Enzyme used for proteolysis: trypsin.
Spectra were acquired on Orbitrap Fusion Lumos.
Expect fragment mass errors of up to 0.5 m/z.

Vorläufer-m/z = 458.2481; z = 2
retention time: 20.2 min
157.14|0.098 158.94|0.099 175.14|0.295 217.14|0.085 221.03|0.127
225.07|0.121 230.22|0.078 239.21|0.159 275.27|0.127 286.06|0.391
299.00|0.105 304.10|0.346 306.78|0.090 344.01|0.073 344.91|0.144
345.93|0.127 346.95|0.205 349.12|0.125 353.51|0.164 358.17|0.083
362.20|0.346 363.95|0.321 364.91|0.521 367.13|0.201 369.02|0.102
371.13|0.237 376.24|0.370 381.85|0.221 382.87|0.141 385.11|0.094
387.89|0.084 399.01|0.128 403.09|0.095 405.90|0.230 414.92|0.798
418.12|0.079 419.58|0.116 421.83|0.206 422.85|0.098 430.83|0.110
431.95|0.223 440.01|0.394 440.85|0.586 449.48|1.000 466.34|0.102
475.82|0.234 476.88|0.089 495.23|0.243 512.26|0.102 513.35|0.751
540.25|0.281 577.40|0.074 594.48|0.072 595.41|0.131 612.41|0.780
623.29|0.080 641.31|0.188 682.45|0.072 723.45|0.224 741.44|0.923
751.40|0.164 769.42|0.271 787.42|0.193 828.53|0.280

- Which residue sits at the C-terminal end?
  That is lysine (K).

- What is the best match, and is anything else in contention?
  SSEVHTKK (near certain, 99%)

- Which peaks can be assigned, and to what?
  449.48 prec-H2O++
741.44 y6
414.92 y7++
612.41 y5
513.35 y4
286.06 b3-H2O
376.24 y3
304.10 b3
175.14 b2
540.25 b5
828.53 y7
769.42 b7
723.45 y6-H2O
641.31 b6
751.40 b7-H2O
595.41 y5-NH3
275.27 y2
157.14 b2-H2O
306.78 y5++
623.29 b6-H2O
594.48 y5-H2O

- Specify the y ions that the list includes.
  y2, y3, y4, y5, y6 and y7.

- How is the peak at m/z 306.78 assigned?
  The signal at m/z 306.78 corresponds to y5++, namely the last 5 residues (VHTKK), charge 2+.

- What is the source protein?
  Desmin (DES, A0A6J0THG0), residues 429 to 436.